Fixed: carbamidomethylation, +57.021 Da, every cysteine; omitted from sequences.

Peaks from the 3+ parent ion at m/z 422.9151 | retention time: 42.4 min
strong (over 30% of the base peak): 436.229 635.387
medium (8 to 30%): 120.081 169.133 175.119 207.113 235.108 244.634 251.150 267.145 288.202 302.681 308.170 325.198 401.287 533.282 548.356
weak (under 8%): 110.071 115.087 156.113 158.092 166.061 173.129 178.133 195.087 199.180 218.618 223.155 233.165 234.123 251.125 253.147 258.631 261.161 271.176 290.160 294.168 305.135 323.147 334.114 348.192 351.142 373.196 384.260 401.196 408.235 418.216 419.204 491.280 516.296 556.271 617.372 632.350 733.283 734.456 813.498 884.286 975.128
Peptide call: LHGQPVSFLLR
Assignment confidence: 0.99
Calculated mass: 1265.7244 Da | Error: -0.8 ppm | Share of listed intensity explained: 77% | From protein: Arginase-2, mitochondrial (ARG2, P78540) | Protein positions: 159-169 | Organism: Homo sapiens | Residues whose order the peaks leave open: L1-H2
Fragment assignments: 110.071 imm H | 120.081 imm F | 158.092 y1-17 | 175.119 y1 | 195.087 int(HG) | 207.113 int(SF-28) | 218.618 b4^2 | 223.155 a2 | 233.165 int(FL-28) | 235.108 int(SF) | 251.150 b2 | 258.631 b5-17^2 | 261.161 int(FL) | 267.145 b5^2 | 271.176 y2-17 | 288.202 y2 | 290.160 b3-18 | 308.170 b3 | 323.147 int(HGQ) | 348.192 int(SFL) | 384.260 y3-17 | 401.287 y3 | 408.235 a4 | 418.216 b4-18 | 419.204 b4-17 | 436.229 b4 | 533.282 b5 | 548.356 y4 | 617.372 y5-18 | 632.350 b6 | 635.387 y5 | 734.456 y6 | 813.498 y7-18

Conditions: In terms of species, the sample is from Homo sapiens. The technique used to fragment the peptides was HCD.